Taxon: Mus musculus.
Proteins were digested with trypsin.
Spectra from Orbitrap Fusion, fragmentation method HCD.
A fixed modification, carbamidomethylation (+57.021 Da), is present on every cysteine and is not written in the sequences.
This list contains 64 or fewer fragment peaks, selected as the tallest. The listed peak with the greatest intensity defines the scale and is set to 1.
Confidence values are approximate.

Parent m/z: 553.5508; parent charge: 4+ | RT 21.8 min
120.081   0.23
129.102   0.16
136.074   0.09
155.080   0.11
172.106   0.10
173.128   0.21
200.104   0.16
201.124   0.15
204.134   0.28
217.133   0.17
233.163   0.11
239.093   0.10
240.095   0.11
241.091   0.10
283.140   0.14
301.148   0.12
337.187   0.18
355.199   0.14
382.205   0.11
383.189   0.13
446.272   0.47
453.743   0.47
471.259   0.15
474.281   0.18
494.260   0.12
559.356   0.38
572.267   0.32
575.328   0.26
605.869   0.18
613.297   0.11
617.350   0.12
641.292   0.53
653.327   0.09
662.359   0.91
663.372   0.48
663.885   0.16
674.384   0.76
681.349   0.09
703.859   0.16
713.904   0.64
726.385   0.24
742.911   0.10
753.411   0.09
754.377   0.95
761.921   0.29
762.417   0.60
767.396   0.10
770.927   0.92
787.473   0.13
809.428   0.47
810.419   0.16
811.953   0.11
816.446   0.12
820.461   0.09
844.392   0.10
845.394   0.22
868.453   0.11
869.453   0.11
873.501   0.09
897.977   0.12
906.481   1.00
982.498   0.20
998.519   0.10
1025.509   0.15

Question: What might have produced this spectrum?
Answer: QATVGDVNTDRPGLLDLK(gg)GK
Probability: 0.99

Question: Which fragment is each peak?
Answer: [(129.102, "y1-H2O"), (155.080, "internal PG"), (172.106, "a2"), (173.128, "internal TV-CO"), (200.104, "b2"), (201.124, "internal TV"), (204.134, "y2"), (283.140, "b3-H2O"), (301.148, "b3"), (382.205, "b4-H2O"), (383.189, "b4-NH3"), (446.272, "y3"), (471.259, "internal DLK(gg)"), (559.356, "y4"), (572.267, "b6"), (605.869, "y10(2+)"), (653.327, "b7-H2O"), (674.384, "y5"), (703.859, "b14-H2O(2+)"), (713.904, "y12(2+)"), (761.921, "y13-H2O(2+)"), (762.417, "y13-NH3(2+)"), (770.927, "y13(2+)"), (787.473, "y6"), (811.953, "y14-NH3(2+)"), (820.461, "y14(2+)"), (869.453, "y15-NH3(2+)"), (897.977, "y16-NH3(2+)"), (906.481, "y16(2+)")]

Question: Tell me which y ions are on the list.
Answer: y2, y3, y4, y5, y6, y10, y12, y13, y14 and y16.

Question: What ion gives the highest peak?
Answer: The peak at m/z 906.481 is y16(2+): the last 16 residues (GDVNTDRPGLLDLKGK), charge 2+.